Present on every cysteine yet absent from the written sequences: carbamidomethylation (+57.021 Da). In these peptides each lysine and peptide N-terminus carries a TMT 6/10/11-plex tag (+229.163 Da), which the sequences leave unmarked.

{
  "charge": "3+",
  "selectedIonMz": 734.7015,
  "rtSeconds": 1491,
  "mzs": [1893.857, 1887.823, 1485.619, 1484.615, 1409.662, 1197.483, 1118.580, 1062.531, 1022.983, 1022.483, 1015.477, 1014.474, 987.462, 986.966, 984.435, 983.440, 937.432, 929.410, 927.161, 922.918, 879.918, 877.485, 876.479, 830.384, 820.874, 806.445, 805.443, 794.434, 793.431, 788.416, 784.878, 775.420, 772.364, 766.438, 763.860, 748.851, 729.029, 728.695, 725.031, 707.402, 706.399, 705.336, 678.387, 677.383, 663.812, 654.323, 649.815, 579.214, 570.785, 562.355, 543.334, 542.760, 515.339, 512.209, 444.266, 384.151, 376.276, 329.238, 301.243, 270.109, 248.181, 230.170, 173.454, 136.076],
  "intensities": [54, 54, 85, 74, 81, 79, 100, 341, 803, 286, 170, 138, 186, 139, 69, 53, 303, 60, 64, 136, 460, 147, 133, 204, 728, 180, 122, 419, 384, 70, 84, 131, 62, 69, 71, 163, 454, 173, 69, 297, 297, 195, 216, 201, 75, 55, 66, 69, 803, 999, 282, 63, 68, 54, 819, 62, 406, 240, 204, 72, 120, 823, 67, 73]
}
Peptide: VDVYSPGDNQAQDWK and a sodium ion in place of a proton (+21.982 Da), position not fixed by the fragments (0.90)
Source protein: A-kinase anchor protein 3 (AKAP3, O75969)
Organism: Homo sapiens
Neutral mass: 2201.083 Da
Assignments:
136.076  imm Y
230.170  cleaved tag
301.243  a_1
329.238  b_1
376.276  y_1
444.266  b_2
515.339  a_3
543.334  b_3
562.355  y_2
677.383  y_3
705.336  y_10++
706.399  b_4
728.695  prec-H2O+++
729.029  prec-NH3+++
748.851  y_11++
775.420  b_5-H2O
788.416  y_4-NH3
793.431  b_5
805.443  y_4
830.384  y_12++
876.479  y_5
877.485  y_5 iso1
879.918  y_13++
937.432  y_14++
1118.580  y_7
1409.662  y_10

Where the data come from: Species of origin: Homo sapiens. Experimental condition: material: sperm from semen; clinical group: normal. The protease used was trypsin. Fragmentation: HCD; instrument: Orbitrap Fusion.